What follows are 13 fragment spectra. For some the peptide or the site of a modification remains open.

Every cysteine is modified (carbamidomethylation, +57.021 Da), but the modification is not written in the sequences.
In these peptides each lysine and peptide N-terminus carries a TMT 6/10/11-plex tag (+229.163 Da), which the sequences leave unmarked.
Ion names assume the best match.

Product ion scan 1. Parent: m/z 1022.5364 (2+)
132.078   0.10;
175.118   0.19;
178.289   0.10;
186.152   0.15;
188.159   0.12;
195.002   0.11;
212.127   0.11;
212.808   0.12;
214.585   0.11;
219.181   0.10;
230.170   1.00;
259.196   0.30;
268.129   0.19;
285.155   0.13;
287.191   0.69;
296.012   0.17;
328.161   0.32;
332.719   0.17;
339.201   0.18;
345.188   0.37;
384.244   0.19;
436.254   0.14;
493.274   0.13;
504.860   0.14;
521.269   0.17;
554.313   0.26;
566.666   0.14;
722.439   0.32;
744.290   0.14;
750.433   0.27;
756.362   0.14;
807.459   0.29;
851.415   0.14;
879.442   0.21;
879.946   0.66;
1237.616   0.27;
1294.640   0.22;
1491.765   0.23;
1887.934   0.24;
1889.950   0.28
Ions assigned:
230.170	whole tag
287.191	b1
345.188	y3
722.439	a6
328.161	y3-17
259.196	a1
807.459	b7
1237.616	y13
750.433	b6
554.313	b4
1294.640	y14
879.442	y19^2+
384.244	b2
175.118	y1
268.129	internal-PP[Oxidation]G
521.269	internal-PP[Oxidation]GPVG
756.362	y8
Peptide: GPP[Oxidation]GPVGPP[Oxidation]GLTGPAGEP[Oxidation]GR
Certainty: 35%
Alternatives: n/a

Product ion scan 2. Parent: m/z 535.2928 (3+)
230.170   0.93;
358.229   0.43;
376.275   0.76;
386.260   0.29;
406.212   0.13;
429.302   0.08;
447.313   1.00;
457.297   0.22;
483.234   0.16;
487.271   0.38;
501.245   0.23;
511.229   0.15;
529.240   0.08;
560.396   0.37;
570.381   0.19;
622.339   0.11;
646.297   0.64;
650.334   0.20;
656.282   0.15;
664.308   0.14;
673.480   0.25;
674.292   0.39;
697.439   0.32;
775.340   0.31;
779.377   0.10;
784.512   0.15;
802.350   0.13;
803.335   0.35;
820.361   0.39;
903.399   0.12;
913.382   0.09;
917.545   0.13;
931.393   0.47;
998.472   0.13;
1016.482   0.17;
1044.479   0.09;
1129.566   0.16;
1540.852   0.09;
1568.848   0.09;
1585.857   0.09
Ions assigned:
447.313	y2
230.170	whole tag
376.275	y1
646.297	a3
931.393	b5
358.229	b1
674.292	b3
560.396	y3
803.335	b4
775.340	a4
673.480	y4
1016.482	a6
483.234	a2
656.282	b3-18
511.229	b2
784.512	y5-17
903.399	a5
913.382	b5-18
1044.479	b6
429.302	y2-18
Peptide: QEYEQLIAK with an aluminium ion in place of three protons (+23.958 Da) (unlocalised)
Certainty: 90%
Alternatives: n/a

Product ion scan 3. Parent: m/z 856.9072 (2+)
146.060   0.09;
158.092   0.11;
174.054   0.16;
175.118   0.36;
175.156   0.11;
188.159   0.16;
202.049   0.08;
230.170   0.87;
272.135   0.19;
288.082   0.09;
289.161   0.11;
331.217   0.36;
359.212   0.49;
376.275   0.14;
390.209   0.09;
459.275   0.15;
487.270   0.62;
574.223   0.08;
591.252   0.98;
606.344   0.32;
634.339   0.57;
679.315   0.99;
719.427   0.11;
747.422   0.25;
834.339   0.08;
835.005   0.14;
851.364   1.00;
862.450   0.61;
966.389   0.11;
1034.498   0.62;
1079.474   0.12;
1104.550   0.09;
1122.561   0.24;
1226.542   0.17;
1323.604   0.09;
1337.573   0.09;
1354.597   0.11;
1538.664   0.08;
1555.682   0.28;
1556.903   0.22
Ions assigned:
851.364	y7
679.315	y5
591.252	y4-17
230.170	whole tag
1034.498	b7
487.270	b2
862.450	b5
634.339	b3
359.212	b1
331.217	a1
175.118	y1
606.344	a3
747.422	b4
272.135	y2-17
1226.542	y10
459.275	a2
1079.474	y9
1354.597	y11
158.092	y1-17
966.389	y8
289.161	y2
719.427	a4
288.082	internal-DGD
1337.573	y11-17
1323.604	b9
390.209	y3
834.339	y7-17
Peptide: EQFLDGDAW[Dioxidation]TNR
Certainty: 90%
Alternatives: n/a

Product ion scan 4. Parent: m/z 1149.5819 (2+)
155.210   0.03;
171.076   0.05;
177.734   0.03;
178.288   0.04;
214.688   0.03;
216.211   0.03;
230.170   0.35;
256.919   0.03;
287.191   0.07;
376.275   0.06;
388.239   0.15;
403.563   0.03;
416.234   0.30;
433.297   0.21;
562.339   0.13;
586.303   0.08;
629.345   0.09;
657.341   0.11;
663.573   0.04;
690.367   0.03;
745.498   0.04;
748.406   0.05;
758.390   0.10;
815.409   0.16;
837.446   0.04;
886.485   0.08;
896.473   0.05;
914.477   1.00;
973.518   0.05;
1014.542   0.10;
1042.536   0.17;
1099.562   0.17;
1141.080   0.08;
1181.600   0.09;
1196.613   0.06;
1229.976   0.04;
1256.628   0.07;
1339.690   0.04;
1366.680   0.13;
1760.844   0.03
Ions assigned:
914.477	b8
230.170	whole tag
416.234	b2
433.297	y2
1042.536	b9
1099.562	b10
815.409	b7
388.239	a2
562.339	y3
1366.680	b13
657.341	b5
1014.542	a9
758.390	b6
629.345	a5
1181.600	y10-18
1141.080	precursor-17^2+
886.485	a8
586.303	b4
287.191	b1
1256.628	y11
376.275	y1
1196.613	b11
748.406	y5
896.473	b8-18
171.076	internal-P[Oxidation]G
Peptide: GEP[Oxidation]GATGVQGPP[Oxidation]GP[Oxidation]AGEEGK
Certainty: 50%
Alternatives: GEP[Oxidation]GATGVQGP[Oxidation]P[Oxidation]GPAGEEGK - 20%

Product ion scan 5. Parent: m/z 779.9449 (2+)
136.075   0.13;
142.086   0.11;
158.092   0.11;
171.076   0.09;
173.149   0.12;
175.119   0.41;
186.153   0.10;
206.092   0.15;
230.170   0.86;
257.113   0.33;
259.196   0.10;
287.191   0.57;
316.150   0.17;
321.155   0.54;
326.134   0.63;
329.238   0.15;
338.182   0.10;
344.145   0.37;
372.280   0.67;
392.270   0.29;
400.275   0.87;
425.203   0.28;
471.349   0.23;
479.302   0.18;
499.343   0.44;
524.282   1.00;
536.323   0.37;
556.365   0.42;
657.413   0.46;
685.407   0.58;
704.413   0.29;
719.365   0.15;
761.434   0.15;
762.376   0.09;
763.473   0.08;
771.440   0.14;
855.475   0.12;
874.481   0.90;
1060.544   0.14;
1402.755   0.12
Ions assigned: none
Peptide: unidentified

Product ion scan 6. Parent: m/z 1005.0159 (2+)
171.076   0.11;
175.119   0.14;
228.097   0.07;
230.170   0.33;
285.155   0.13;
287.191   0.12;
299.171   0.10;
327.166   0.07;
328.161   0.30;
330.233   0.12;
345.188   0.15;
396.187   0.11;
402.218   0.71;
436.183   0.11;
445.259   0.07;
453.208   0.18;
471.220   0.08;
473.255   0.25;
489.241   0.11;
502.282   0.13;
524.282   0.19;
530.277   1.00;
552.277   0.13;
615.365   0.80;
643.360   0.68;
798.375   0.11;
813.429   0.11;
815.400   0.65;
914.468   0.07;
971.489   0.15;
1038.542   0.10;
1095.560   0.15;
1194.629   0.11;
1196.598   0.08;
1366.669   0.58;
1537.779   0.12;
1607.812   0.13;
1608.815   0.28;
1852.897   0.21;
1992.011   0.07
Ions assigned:
530.277	b4
615.365	a5
402.218	b2
643.360	b5
815.400	y9
1366.669	y15
230.170	whole tag
328.161	y3-17
473.255	b3
453.208	internal-P[Oxidation]GPQG
1095.560	b10
345.188	y3
971.489	y11
175.119	y1
285.155	internal-QGV
1607.812	y18
552.277	internal-P[Oxidation]GPQGV
502.282	a4
287.191	b1
171.076	internal-P[Oxidation]G
813.429	b7
798.375	y9-17
489.241	y5
1194.629	b11
396.187	internal-P[Oxidation]GPQ
1038.542	b9
1196.598	y13
471.220	internal-P[Oxidation]GGVGS
327.166	internal-GVP[Oxidation]G
445.259	a3
228.097	internal-P[Oxidation]GG
914.468	y10
Peptide: GDAGLP[Oxidation]GPQGVP[Oxidation]GGVGSP[Oxidation]GR
Certainty: 75%
Alternatives: n/a

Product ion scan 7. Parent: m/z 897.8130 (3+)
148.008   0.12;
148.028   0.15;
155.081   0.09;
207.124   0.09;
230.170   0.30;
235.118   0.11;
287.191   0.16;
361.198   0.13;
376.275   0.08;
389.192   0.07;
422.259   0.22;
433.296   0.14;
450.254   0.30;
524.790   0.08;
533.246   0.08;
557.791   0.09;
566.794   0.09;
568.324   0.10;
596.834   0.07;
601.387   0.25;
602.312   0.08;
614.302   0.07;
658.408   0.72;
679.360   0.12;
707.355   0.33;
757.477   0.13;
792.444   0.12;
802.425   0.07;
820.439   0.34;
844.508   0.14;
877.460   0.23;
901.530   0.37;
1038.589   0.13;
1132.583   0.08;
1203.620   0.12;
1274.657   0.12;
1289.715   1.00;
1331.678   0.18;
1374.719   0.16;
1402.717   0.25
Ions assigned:
1289.715	y12
658.408	y5
901.530	y8
820.439	b6
707.355	b5
450.254	b2
230.170	whole tag
601.387	y4
1402.717	b14
877.460	b7
422.259	a2
1331.678	b13
287.191	b1
1374.719	a14
433.296	y2
844.508	y7
757.477	y6
1038.589	y9
679.360	a5
1203.620	b11
792.444	a6
1274.657	b12
235.118	internal-PH
568.324	y10^2+
207.124	internal-PH-28
155.081	internal-GP
1132.583	b10
533.246	internal-PGPHGS
602.312	b4-18
376.275	y1
596.834	y11^2+
389.192	internal-PGPH
802.425	b6-18
Peptide: GYP[Oxidation]GSIGPTGAAGAPGPHGSVGPAGK
Certainty: 70%
Alternatives: n/a

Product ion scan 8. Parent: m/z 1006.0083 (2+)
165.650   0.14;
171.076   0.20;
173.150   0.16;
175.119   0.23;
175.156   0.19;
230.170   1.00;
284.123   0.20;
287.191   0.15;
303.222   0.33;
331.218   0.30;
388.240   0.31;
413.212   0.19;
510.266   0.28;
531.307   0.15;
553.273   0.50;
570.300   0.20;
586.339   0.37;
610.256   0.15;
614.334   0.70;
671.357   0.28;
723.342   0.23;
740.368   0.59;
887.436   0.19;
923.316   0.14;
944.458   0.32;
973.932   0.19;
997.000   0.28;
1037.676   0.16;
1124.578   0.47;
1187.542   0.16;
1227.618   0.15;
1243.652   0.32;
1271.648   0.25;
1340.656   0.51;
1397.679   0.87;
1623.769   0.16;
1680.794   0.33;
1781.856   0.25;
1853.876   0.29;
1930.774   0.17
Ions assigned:
230.170	whole tag
1397.679	y14
614.334	b4
740.368	y7
1340.656	y13
553.273	y5-17
1124.578	b10
586.339	a4
1680.794	y17
303.222	a1
944.458	y9
1243.652	a11
388.240	b2
331.218	b1
671.357	b5
997.000	precursor-18^2+
1271.648	b11
723.342	y7-17
175.119	y1
284.123	internal-GPE
570.300	y5
171.076	internal-GP[Oxidation]
887.436	y8
1623.769	y16
1227.618	y12
Peptide: TGPEGP[Oxidation]P[Oxidation]GLGFP[Oxidation]GPP[Oxidation]GQR
Certainty: 70%
Alternatives: n/a

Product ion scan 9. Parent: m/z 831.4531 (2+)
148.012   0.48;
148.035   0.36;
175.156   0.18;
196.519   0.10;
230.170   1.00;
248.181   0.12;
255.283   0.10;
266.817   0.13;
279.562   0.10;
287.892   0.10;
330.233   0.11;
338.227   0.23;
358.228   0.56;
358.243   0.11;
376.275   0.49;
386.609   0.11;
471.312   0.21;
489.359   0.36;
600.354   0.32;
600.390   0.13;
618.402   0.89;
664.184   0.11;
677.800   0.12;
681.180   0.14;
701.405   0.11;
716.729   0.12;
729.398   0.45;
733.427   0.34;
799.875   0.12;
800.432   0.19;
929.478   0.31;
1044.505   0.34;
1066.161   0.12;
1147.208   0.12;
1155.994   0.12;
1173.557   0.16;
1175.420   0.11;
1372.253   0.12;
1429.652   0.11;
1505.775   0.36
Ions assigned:
230.170	whole tag
618.402	y3
358.228	b1
376.275	y1
729.398	b4
489.359	y2
1044.505	b7
733.427	y4
600.354	b3
929.478	b6
471.312	b2
800.432	b5
1173.557	b8
600.390	y3-18
330.233	a1
701.405	a4
Peptide: QLEEAEN[Deamidated]ELK
Certainty: 99%
Alternatives: n/a

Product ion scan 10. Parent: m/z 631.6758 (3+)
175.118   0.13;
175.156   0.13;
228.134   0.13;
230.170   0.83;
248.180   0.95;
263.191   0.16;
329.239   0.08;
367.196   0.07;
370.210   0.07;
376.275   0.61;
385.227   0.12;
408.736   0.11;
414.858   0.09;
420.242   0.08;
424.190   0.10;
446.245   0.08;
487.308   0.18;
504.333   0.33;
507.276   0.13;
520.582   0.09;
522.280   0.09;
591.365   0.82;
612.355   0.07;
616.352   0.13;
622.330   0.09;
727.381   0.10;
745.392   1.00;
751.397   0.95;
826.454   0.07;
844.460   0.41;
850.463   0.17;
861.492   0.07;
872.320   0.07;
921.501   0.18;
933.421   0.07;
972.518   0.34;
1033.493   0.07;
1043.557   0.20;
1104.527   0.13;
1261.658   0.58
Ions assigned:
745.392	b5
751.397	y4
230.170	whole tag
591.365	y3
376.275	y1
844.460	b6
972.518	b7
504.333	y2
1043.557	b8
487.308	y2-17
921.501	y6
850.463	y5
228.134	internal-VQ
727.381	b5-18
446.245	b2
612.355	b4-18
367.196	y4-18^2+
826.454	b6-18
Peptide: ESLADVQAVCSQK
Certainty: 99%
Alternatives: n/a

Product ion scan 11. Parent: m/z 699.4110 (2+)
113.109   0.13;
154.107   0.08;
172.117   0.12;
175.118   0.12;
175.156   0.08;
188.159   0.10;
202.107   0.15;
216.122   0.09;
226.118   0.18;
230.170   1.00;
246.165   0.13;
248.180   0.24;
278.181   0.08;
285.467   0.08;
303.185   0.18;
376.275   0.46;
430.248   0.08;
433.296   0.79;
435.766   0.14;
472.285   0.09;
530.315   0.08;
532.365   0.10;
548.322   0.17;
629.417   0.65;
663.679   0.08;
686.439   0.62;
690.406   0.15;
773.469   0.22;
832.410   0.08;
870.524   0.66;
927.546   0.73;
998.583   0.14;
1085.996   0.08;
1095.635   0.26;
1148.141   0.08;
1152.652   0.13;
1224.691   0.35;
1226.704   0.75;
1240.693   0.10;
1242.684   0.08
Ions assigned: none
Peptide: no confident match

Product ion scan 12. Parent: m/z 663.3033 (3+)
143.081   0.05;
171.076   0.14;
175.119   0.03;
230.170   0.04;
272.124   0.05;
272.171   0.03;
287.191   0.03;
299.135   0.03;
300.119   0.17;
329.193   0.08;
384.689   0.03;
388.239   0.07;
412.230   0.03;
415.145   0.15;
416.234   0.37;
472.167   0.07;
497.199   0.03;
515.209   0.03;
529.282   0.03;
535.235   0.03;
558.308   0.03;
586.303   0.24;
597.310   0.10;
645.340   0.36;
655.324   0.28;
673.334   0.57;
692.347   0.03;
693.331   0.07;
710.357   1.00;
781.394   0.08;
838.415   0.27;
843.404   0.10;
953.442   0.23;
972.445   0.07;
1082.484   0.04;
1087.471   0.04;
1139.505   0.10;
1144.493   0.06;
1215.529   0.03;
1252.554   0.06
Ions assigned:
710.357	y7-64
673.334	b5
416.234	b2
645.340	a5
655.324	b5-18
838.415	y9-64
586.303	b4
300.119	internal-EP[Oxidation]G
843.404	b7
597.310	y6-64
329.193	y3
781.394	y8-64
388.239	a2
972.445	b8
230.170	whole tag
558.308	a4
287.191	b1
529.282	b3
412.230	y4-64
299.135	internal-P[Oxidation]GQ
272.171	y2
175.119	y1
Peptide: GEP[Oxidation]GSP[Oxidation]GENGAP[Oxidation]GQM[Oxidation]GPR
Certainty: 75%
Alternatives: n/a

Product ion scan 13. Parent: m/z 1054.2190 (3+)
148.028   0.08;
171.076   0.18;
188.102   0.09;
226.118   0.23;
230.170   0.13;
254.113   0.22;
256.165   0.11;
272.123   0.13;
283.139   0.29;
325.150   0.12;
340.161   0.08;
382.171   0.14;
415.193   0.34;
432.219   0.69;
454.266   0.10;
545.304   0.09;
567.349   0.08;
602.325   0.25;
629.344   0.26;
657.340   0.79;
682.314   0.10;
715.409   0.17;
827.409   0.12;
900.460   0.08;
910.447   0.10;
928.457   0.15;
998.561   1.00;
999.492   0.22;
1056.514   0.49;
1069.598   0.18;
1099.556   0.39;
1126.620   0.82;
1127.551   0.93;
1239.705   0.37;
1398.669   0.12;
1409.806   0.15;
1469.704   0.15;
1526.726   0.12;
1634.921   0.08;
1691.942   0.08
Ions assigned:
998.561	y10
1127.551	b11
1126.620	y12
657.340	b5
432.219	y4
1056.514	b10
1099.556	a11
1239.705	y13
415.193	y4-17
283.139	internal-GPQ
629.344	a5
602.325	y6
226.118	internal-PQ
254.113	internal-P[Oxidation]GT-18
999.492	b9
171.076	internal-P[Oxidation]G
1069.598	y11
715.409	y7
1469.704	b15
1409.806	y15
928.457	b8
272.123	internal-P[Oxidation]GT
230.170	whole tag
1398.669	b14
1526.726	b16
827.409	b7
454.266	internal-P[Oxidation]GILG
910.447	b8-18
545.304	y5
1691.942	y18
900.460	a8
340.161	internal-GPQG
1634.921	y17
567.349	internal-P[Oxidation]GILGL
Peptide: GPSGEP[Oxidation]GTAGAP[Oxidation]GTAGPQGLLGAP[Oxidation]GILGLP[Oxidation]GSR
Certainty: 75%
Alternatives: n/a

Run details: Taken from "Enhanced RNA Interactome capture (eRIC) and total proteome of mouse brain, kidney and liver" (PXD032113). This sample is of Mus musculus origin. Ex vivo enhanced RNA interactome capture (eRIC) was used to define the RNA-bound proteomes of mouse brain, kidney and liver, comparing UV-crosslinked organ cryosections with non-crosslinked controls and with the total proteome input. Protease: trypsin. The measurements were made on Orbitrap Fusion Lumos.